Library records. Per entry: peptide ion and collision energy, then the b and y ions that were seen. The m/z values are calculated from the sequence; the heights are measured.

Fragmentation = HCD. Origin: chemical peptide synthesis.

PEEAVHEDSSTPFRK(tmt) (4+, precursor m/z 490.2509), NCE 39
m_z 227.103, RelativeIntensity 18, ion b_2
m_z 332.158, RelativeIntensity 8, ion b_6^2+
m_z 356.145, RelativeIntensity 11, ion b_3
m_z 376.276, RelativeIntensity 62, ion y_1
m_z 388.753, RelativeIntensity 9, ion y_4^2+
m_z 396.680, RelativeIntensity 2, ion b_7^2+
m_z 427.182, RelativeIntensity 21, ion b_4
m_z 439.276, RelativeIntensity 4, ion y_5^2+
m_z 454.193, RelativeIntensity 3, ion b_8^2+
m_z 478.251, RelativeIntensity 60, ion y_10^3+
m_z 482.793, RelativeIntensity 7, ion y_6^2+
m_z 511.274, RelativeIntensity 6, ion y_11^3+
m_z 526.309, RelativeIntensity 58, ion y_7^2+
m_z 534.953, RelativeIntensity 6, ion y_12^3+
m_z 577.967, RelativeIntensity 5, ion y_13^3+
m_z 583.822, RelativeIntensity 68, ion y_8^2+
m_z 620.981, RelativeIntensity 9, ion y_14^3+
m_z 648.343, RelativeIntensity 100, ion y_9^2+
m_z 716.873, RelativeIntensity 55, ion y_10^2+
m_z 766.407, RelativeIntensity 6, ion y_11^2+
m_z 801.925, RelativeIntensity 9, ion y_12^2+

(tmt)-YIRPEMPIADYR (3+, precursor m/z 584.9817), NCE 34
m_z 175.119, RelativeIntensity 5, ion y_1
m_z 331.713, RelativeIntensity 4, ion b_3^2+
m_z 338.182, RelativeIntensity 100, ion y_2
m_z 367.695, RelativeIntensity 2, ion y_6^2+
m_z 393.234, RelativeIntensity 2, ion b_1
m_z 444.761, RelativeIntensity 7, ion b_5^2+
m_z 506.318, RelativeIntensity 1, ion b_2
m_z 510.281, RelativeIntensity 3, ion b_6^2+
m_z 524.246, RelativeIntensity 1, ion y_4
m_z 558.807, RelativeIntensity 2, ion b_7^2+
m_z 615.349, RelativeIntensity 4, ion b_8^2+
m_z 650.868, RelativeIntensity 4, ion b_9^2+
m_z 708.381, RelativeIntensity 82, ion b_10^2+
m_z 734.383, RelativeIntensity 5, ion y_6
m_z 865.424, RelativeIntensity 1, ion y_7
m_z 1091.519, RelativeIntensity 1, ion y_9

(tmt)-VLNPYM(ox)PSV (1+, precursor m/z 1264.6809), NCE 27
m_z 302.171, RelativeIntensity 4, ion y_3
m_z 329.239, RelativeIntensity 10, ion b_1
m_z 442.323, RelativeIntensity 21, ion b_2
m_z 449.206, RelativeIntensity 6, ion y_4
m_z 556.366, RelativeIntensity 79, ion b_3
m_z 653.418, RelativeIntensity 6, ion b_4
m_z 709.323, RelativeIntensity 22, ion y_6
m_z 816.482, RelativeIntensity 41, ion b_5
m_z 823.365, RelativeIntensity 9, ion y_7
m_z 936.450, RelativeIntensity 3, ion y_8
m_z 963.517, RelativeIntensity 100, ion b_6
m_z 1147.602, RelativeIntensity 6, ion b_8

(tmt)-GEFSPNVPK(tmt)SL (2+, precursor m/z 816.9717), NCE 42
m_z 287.192, RelativeIntensity 20, ion b_1
m_z 416.234, RelativeIntensity 66, ion b_2
m_z 563.303, RelativeIntensity 38, ion b_3
m_z 576.392, RelativeIntensity 8, ion y_3
m_z 650.335, RelativeIntensity 49, ion b_4
m_z 673.445, RelativeIntensity 100, ion y_4
m_z 707.908, RelativeIntensity 5, ion b_9^2+
m_z 747.387, RelativeIntensity 2, ion b_5
m_z 751.424, RelativeIntensity 1, ion b_10^2+
m_z 772.513, RelativeIntensity 7, ion y_5
m_z 861.430, RelativeIntensity 47, ion b_6
m_z 886.556, RelativeIntensity 2, ion y_6
m_z 960.499, RelativeIntensity 16, ion b_7
m_z 983.609, RelativeIntensity 11, ion y_7
m_z 1070.641, RelativeIntensity 2, ion y_8

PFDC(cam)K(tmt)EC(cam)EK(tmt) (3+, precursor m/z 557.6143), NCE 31
m_z 245.128, RelativeIntensity 15, ion b_2
m_z 333.178, RelativeIntensity 1, ion y_3^2+
m_z 360.155, RelativeIntensity 14, ion b_3
m_z 376.276, RelativeIntensity 19, ion y_1
m_z 439.226, RelativeIntensity 12, ion b_5^2+
m_z 503.747, RelativeIntensity 14, ion b_6^2+
m_z 505.318, RelativeIntensity 17, ion y_2
m_z 520.186, RelativeIntensity 2, ion b_4
m_z 576.328, RelativeIntensity 16, ion y_5^2+
m_z 583.762, RelativeIntensity 4, ion b_7^2+
m_z 656.344, RelativeIntensity 39, ion y_6^2+
m_z 665.349, RelativeIntensity 23, ion y_3
m_z 713.857, RelativeIntensity 100, ion y_7^2+
m_z 787.391, RelativeIntensity 67, ion y_8^2+
m_z 794.392, RelativeIntensity 16, ion y_4
m_z 877.444, RelativeIntensity 1, ion b_5

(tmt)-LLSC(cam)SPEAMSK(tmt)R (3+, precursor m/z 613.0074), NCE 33
m_z 175.119, RelativeIntensity 32, ion y_1
m_z 310.208, RelativeIntensity 4, ion y_3^2+
m_z 343.254, RelativeIntensity 35, ion b_1
m_z 375.728, RelativeIntensity 6, ion y_4^2+
m_z 411.247, RelativeIntensity 100, ion y_5^2+
m_z 456.338, RelativeIntensity 18, ion b_2
m_z 524.295, RelativeIntensity 22, ion y_7^2+
m_z 543.370, RelativeIntensity 11, ion b_3
m_z 567.811, RelativeIntensity 13, ion y_8^2+
m_z 647.826, RelativeIntensity 13, ion y_9^2+
m_z 691.342, RelativeIntensity 45, ion y_10^2+
m_z 703.401, RelativeIntensity 13, ion b_4
m_z 747.884, RelativeIntensity 69, ion y_11^2+
m_z 750.449, RelativeIntensity 6, ion y_4
m_z 790.433, RelativeIntensity 31, ion b_5
m_z 831.952, RelativeIntensity 25, ion b_11^2+
m_z 1016.528, RelativeIntensity 22, ion b_7
m_z 1047.582, RelativeIntensity 9, ion y_7
m_z 1087.566, RelativeIntensity 5, ion b_8

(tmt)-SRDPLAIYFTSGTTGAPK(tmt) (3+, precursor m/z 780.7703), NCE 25
m_z 473.328, RelativeIntensity 100, ion y_2
m_z 544.366, RelativeIntensity 25, ion y_3
m_z 573.329, RelativeIntensity 25, ion b_8^2+
m_z 601.387, RelativeIntensity 50, ion y_4
m_z 646.864, RelativeIntensity 25, ion b_9^2+
m_z 697.388, RelativeIntensity 25, ion b_10^2+
m_z 702.435, RelativeIntensity 25, ion y_5
m_z 769.414, RelativeIntensity 25, ion b_12^2+
m_z 819.938, RelativeIntensity 25, ion b_13^2+
m_z 870.462, RelativeIntensity 25, ion b_14^2+
m_z 934.504, RelativeIntensity 50, ion y_16^2+

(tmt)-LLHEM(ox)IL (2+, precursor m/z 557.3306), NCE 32
m_z 245.186, RelativeIntensity 4, ion y_2
m_z 343.254, RelativeIntensity 5, ion b_1
m_z 361.724, RelativeIntensity 49, ion b_4^2+
m_z 392.221, RelativeIntensity 3, ion y_3
m_z 435.241, RelativeIntensity 100, ion b_5^2+
m_z 456.338, RelativeIntensity 12, ion b_2
m_z 491.783, RelativeIntensity 17, ion b_6^2+
m_z 593.397, RelativeIntensity 13, ion b_3
m_z 722.440, RelativeIntensity 10, ion b_4
m_z 869.475, RelativeIntensity 2, ion b_5